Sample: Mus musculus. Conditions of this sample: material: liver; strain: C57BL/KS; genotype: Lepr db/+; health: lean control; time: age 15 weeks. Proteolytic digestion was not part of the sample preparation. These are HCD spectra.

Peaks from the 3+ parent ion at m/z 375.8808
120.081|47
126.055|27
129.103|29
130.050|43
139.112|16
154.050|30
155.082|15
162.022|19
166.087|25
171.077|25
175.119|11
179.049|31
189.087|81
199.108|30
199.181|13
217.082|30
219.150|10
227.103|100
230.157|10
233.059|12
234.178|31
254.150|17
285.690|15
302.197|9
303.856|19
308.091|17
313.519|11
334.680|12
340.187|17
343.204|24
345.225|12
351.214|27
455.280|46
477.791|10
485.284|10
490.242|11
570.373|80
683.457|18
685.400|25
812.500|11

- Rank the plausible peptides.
  SEPEIPKGIR
Posterior probability: 0.99
Competing matches: nothing close

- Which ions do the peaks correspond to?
  175.119 (y1+), 345.225 (y3+), 570.373 (y5+), 285.690 (y5++), 683.457 (y6+), 812.500 (y7+), 455.280 (y8++), 303.856 (y8+++), 217.082 (b2+), 189.087 (a2+), 340.187 (internal PEI)